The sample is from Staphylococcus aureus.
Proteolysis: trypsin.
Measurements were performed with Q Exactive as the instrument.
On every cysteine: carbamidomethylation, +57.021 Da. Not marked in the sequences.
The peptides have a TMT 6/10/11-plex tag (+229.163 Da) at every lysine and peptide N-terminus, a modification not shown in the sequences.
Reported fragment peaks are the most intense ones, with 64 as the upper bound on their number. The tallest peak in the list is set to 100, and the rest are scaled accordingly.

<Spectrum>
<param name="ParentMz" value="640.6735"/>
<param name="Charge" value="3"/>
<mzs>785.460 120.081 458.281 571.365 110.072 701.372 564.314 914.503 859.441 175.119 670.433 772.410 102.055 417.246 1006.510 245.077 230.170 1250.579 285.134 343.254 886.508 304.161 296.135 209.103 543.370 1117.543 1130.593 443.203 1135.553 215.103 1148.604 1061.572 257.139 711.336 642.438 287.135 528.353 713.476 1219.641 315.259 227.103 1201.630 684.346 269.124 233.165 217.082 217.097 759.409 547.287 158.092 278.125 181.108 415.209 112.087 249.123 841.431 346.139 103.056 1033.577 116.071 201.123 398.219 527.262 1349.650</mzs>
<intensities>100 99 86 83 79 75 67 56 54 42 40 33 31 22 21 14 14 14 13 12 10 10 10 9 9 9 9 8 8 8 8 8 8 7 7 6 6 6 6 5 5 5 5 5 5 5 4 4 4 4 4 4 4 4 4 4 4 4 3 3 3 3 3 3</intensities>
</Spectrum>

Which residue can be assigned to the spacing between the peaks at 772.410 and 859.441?
The residue matching the gap of 87.031 is serine (S), residue mass 87.032.

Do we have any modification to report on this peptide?
No.

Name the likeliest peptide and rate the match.
1. LDIVDEFSAHFIER, probability 99%

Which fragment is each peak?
{"y1": 175.119, "y2": 304.161, "y3": 417.246, "y4": 564.314, "y5": 701.372, "y6": 772.410, "y7": 859.441, "y8": 1006.510, "y9": 1135.553, "y10": 1250.579, "y11": 1349.650, "b1": 343.254, "b2": 458.281, "b3": 571.365, "b4": 670.433, "b5": 785.460, "b6": 914.503, "b7": 1061.572, "b8": 1148.604, "b9": 1219.641, "y1-NH3": 158.092, "y2-NH3": 287.135, "y4-NH3": 547.287, "y5-NH3": 684.346, "y7-H2O": 841.431, "y9-H2O": 1117.543, "b8-H2O": 1130.593, "b9-H2O": 1201.630, "a1": 315.259, "a3": 543.370, "a4": 642.438, "a6": 886.508, "a7": 1033.577, "internal AH-CO": 181.108, "internal AH": 209.103, "internal VD": 215.103, "internal DE-CO": 217.082, "internal DE": 245.077, "internal HF-CO": 257.139, "internal SAH-H2O": 278.125, "internal HF": 285.134, "internal SAH": 296.135, "internal HFI": 398.219, "internal FSAH": 443.203, "internal HFIE": 527.262, "E immonium": 102.055, "H immonium": 110.072, "R-NH3 immonium": 112.087, "F immonium": 120.081, "intact tag": 230.170}

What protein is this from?
DNA mismatch repair protein MutS (mutS, P0C1S1), residues 307 to 320; number of other genes with the same peptide: 4.

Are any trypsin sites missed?
None present.

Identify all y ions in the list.
y1, y2, y3, y4, y5, y6, y7, y8, y9, y10 and y11.

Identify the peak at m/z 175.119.
At m/z 175.119 the ion is y1, which denotes the last residue (R), charge 1+.